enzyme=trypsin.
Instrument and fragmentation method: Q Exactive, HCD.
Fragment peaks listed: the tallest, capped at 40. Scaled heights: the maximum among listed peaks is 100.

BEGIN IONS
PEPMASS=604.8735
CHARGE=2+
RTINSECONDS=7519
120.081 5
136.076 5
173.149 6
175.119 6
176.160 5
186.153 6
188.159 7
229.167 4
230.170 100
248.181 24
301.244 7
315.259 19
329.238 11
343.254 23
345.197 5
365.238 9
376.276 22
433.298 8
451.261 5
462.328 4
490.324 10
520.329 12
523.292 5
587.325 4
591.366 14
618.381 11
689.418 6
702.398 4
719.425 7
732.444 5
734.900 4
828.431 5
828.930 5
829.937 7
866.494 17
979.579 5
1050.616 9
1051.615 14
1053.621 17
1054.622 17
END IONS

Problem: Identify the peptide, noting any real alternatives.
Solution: {"(tmt)-IFQASGK(tmt)": 0.99}

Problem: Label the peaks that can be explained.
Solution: y1 376.276, y2 433.298, y3 520.329, y4 591.366, y5 719.425, y6 866.494, b1 343.254, b2 490.324, b3 618.381, b4 689.418, y5-NH3 702.398, a1 315.259, a2 462.328, imm(F) 120.081, tag ion 230.170

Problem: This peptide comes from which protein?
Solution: Integrin alpha-9 (ITGA9, Q13797), residues 292 to 298.

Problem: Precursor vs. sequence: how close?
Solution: That is an error of -0.5 ppm, since the calculated m/z is 604.8738.